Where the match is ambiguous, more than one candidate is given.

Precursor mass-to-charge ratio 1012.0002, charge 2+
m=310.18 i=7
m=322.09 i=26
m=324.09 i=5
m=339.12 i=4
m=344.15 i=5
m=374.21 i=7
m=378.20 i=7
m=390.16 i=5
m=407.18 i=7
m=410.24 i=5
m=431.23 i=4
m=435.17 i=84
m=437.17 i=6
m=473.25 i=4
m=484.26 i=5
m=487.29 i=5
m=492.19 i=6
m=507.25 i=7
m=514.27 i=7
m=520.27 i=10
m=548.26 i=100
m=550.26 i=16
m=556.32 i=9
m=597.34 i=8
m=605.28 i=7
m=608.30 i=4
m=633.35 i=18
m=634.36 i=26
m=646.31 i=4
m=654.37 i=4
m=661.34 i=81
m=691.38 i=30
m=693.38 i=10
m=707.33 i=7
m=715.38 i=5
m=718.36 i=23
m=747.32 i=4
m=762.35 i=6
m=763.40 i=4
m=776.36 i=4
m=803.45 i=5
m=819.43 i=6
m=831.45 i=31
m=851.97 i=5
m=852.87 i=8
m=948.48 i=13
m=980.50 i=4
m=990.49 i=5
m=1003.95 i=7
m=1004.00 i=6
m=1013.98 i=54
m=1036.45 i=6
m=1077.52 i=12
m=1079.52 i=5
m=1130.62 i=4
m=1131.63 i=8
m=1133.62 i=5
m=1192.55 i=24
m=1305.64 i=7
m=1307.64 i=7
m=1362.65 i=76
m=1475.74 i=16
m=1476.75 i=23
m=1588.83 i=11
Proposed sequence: C(+71.04)M(+15.99)ILIGIDEEQGPQVYK
Probability correct: 99%
Modifications: propionamide on C1 and oxidation on M2
Elemental formula: C88H143N21O29S2
Calculated monoisotopic mass: 2021.9802 Da
Precursor mass error: +2.8 ppm
Explained intensity: 71%
Bonds covered: 12 of 16
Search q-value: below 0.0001
Taxon: Homo sapiens
Neutral mass: 2021.986 Da
Cleavage: one end was not made by the enzyme
Marked peaks: 310.18 y2, 322.09 b2, 374.21 int M(+15.99)IL, 407.18 a3, 435.17 b3, 484.26 b4-CH4SO, 487.29 int M(+15.99)ILI, 520.27 a4, 548.26 b4, 597.34 b5-CH4SO, 633.35 a5, 634.36 y5, 661.34 b5, 691.38 y6, 718.36 b6, 803.45 a7, 819.43 y7, 831.45 b7, 948.48 y8, 1077.52 y9, 1192.55 y10, 1305.64 y11, 1362.65 y12, 1475.74 y13, 1476.75 y13 13C, 1588.83 y14

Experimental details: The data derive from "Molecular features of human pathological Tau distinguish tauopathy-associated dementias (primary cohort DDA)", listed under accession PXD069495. Organism of origin: Homo sapiens. Experimental condition: material: cerebral cortex; clinical group: chronic traumatic encephalopathy; extract: sarkosyl-insoluble fraction. Enzymatic digestion was performed using trypsin. Tandem mass spectra were obtained on timsTOF Pro.